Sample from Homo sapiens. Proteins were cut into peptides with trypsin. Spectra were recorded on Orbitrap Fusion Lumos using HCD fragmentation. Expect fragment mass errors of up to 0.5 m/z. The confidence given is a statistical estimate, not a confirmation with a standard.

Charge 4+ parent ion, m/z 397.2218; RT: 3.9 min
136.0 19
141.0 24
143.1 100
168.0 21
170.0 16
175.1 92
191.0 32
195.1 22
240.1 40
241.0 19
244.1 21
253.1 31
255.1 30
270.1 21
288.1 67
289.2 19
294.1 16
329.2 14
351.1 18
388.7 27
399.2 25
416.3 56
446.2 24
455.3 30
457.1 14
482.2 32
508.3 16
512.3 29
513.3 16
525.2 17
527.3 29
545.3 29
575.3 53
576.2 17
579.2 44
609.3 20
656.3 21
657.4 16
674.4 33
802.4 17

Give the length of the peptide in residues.
The peptide has 12 residues.

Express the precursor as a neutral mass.
Neutral mass: 1584.858 Da; formula: (m/z − 1.00728) × 4.

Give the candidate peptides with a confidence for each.
LREQEQKEEKLR
Probability correct: 0.99
Next best: nothing close

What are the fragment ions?
  175.1 y(1)
  288.1 y(2)
  416.3 y(3)
  545.3 y(4)
  674.4 y(5)
  802.4 y(6)
  270.1 b(2)
  399.2 b(3)
  527.3 b(4)
  656.3 b(5)
  253.1 b(2)-NH3
  512.3 b(8)-H2O^2

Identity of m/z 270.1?
m/z 270.1 = b(2); the first 2 residues (LR), charge 1+.